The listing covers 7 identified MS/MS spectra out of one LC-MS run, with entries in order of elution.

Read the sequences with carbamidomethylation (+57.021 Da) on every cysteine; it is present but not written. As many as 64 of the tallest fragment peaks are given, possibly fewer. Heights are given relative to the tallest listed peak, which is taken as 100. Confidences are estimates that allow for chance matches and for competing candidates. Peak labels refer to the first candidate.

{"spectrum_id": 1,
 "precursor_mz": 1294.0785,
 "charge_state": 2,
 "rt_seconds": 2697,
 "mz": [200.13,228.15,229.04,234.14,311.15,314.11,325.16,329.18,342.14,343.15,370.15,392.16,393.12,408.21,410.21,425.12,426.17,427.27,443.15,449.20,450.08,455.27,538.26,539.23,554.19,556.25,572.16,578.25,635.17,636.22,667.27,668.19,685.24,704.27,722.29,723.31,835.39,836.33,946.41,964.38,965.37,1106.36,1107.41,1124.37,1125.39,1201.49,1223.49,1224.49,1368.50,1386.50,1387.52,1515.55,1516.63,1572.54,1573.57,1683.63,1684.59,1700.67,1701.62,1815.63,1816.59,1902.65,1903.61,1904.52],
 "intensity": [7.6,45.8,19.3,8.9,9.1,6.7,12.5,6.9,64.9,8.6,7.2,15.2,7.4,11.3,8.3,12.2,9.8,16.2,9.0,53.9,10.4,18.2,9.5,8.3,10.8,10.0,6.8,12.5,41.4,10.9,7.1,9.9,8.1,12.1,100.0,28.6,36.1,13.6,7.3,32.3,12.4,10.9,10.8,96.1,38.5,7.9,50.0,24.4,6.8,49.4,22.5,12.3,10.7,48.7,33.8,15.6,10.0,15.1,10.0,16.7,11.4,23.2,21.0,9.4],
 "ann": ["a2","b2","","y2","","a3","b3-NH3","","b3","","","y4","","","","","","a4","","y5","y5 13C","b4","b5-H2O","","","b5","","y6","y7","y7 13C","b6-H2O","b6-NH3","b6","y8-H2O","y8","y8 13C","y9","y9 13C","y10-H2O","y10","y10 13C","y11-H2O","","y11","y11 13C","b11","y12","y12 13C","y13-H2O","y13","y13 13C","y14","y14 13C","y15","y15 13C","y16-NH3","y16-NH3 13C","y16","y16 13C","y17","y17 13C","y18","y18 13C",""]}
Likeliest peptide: INNLTESDQGEYVCEISGEGGTSK
Conf.: 99%

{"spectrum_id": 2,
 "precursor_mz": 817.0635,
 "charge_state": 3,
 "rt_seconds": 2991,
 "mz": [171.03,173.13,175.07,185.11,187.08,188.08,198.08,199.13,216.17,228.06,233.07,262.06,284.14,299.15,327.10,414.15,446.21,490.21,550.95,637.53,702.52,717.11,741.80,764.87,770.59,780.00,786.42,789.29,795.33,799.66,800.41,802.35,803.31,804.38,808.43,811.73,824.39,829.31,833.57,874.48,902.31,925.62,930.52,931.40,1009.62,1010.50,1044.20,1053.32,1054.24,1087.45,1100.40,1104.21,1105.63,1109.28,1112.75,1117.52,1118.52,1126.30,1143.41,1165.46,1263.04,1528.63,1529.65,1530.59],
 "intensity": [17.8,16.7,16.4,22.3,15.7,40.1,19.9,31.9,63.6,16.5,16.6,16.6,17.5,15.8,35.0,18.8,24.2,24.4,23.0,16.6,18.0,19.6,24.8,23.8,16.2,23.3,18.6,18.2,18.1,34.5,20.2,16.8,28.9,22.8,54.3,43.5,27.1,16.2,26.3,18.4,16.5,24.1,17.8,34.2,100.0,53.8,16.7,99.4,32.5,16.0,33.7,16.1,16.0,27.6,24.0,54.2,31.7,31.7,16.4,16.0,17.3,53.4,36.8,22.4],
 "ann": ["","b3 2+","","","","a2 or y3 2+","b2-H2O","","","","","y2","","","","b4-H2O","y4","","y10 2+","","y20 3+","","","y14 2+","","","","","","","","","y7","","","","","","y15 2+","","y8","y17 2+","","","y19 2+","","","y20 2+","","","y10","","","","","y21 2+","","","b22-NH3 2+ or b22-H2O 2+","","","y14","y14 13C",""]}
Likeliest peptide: NTESPAAIHPCGNPTVIEDALDK
Conf.: 99%

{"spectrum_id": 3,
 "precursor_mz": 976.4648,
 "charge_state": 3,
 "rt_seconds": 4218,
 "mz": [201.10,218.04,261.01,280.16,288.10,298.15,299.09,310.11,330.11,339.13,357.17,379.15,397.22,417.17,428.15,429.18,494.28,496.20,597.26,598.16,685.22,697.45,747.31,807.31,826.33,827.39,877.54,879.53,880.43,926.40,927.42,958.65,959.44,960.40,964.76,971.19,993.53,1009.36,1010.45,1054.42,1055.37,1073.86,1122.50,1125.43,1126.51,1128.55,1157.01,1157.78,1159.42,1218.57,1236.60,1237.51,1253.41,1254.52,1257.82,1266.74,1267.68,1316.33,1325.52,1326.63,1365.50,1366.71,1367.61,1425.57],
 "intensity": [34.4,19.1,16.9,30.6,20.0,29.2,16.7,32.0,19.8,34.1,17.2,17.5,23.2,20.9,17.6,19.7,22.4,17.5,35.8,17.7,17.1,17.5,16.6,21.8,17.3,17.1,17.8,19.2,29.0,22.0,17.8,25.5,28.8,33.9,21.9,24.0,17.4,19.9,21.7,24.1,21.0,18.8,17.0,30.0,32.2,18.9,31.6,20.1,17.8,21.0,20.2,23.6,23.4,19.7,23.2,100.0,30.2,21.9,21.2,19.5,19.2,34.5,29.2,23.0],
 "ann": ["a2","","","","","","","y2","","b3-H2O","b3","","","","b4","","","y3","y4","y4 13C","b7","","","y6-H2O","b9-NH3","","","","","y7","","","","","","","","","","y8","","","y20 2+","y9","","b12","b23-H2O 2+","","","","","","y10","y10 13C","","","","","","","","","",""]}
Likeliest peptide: EVQAEAGASATLSCEVAQAQTEVTWYK
Conf.: 90%

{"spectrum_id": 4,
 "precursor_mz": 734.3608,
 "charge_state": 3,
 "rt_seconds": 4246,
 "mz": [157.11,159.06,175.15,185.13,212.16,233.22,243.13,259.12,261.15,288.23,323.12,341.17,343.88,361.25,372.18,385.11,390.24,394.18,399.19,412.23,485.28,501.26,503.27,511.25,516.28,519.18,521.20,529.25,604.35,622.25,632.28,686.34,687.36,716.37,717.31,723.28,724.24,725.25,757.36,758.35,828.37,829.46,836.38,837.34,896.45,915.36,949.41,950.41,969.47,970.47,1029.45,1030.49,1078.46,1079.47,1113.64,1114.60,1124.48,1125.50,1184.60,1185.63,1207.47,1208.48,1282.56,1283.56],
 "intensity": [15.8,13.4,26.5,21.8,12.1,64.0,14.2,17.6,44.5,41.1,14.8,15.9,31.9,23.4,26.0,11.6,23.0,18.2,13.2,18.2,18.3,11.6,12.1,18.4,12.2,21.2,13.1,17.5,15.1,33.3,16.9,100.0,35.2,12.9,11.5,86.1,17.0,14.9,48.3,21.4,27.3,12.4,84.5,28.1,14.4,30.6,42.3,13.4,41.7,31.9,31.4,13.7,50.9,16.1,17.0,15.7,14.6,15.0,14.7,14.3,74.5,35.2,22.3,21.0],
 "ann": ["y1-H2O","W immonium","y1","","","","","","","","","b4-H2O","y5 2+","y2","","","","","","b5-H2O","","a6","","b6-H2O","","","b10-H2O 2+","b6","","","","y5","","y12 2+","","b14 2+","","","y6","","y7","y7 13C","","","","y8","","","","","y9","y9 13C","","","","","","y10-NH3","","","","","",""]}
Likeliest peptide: EGATAVLQCELNSAAPVEWR
Conf.: 90%

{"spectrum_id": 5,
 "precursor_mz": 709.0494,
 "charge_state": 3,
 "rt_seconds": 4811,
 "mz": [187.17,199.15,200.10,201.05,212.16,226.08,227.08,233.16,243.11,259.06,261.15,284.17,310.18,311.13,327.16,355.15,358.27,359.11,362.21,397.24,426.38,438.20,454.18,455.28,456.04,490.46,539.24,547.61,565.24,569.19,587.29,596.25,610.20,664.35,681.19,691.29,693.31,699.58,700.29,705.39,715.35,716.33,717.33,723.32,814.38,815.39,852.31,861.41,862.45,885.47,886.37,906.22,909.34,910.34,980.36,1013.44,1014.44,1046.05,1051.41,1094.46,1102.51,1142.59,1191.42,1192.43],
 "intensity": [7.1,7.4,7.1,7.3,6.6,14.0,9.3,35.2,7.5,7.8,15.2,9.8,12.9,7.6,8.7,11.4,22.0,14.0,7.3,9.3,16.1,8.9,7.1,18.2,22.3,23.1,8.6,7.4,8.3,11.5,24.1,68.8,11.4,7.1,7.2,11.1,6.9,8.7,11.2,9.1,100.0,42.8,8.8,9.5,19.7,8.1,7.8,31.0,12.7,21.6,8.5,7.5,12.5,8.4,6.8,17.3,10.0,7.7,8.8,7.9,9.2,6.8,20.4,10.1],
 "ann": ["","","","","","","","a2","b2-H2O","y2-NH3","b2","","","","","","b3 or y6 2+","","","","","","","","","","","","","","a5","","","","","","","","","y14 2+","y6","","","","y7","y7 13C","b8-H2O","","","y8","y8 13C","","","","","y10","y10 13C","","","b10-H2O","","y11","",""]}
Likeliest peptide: FLPWATPGLEGAAVPQTLEK
Conf.: 90%

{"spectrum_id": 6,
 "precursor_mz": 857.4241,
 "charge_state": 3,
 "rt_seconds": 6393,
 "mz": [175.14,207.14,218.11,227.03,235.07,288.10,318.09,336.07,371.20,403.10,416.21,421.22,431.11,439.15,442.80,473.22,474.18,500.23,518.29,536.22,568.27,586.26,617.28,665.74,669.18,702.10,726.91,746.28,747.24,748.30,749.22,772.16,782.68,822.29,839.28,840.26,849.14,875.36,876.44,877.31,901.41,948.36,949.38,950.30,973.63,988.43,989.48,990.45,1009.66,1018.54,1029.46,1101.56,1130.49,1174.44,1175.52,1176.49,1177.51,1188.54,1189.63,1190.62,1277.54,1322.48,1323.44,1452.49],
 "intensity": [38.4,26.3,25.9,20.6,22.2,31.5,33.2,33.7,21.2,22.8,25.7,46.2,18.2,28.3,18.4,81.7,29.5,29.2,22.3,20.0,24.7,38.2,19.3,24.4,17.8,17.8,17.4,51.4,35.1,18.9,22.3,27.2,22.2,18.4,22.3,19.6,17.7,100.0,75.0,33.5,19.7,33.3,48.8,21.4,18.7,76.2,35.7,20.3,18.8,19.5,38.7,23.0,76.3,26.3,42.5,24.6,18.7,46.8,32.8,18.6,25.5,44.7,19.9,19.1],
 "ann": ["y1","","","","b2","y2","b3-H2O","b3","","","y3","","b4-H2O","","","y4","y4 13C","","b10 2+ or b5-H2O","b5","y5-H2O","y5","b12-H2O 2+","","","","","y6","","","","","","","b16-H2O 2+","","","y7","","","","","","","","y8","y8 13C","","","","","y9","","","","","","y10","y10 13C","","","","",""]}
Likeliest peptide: AYTISPSSVEDTMSLLECLGQIR
Conf.: 99%

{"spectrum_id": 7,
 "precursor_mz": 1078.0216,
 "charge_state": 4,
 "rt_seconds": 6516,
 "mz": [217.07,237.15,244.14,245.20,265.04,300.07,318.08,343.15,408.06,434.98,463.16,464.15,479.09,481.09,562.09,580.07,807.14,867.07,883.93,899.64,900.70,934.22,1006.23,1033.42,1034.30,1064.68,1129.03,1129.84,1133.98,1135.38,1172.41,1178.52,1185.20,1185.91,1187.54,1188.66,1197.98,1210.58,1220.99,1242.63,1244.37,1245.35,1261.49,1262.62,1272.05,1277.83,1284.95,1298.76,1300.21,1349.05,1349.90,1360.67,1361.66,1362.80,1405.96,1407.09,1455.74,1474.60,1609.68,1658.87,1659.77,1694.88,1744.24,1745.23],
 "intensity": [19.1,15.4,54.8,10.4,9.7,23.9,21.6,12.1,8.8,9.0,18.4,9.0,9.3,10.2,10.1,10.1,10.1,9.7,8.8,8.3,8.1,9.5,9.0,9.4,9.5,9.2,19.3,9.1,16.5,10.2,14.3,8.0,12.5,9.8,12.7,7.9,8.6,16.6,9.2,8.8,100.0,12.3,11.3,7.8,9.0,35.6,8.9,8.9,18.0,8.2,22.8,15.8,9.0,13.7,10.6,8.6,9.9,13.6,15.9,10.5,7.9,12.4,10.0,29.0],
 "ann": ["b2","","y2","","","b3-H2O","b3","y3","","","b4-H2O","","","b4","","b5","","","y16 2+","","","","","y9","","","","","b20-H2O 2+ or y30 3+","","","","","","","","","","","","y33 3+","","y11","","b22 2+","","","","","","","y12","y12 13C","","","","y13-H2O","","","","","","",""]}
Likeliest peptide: TDTYVTDNGDGTYRVQYTAYEEGVHLVEVLYDEVAVPK
Conf.: 99%

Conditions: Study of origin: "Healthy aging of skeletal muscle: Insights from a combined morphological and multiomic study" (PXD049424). Sample source (organism): Homo sapiens. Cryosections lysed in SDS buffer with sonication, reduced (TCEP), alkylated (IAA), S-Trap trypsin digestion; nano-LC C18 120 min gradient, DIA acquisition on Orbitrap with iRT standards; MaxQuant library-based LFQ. The peptides result from digestion with trypsin. Run on Orbitrap Fusion Lumos, fragmented with HCD. Low-resolution MS/MS; allow 0.5 m/z on fragment masses.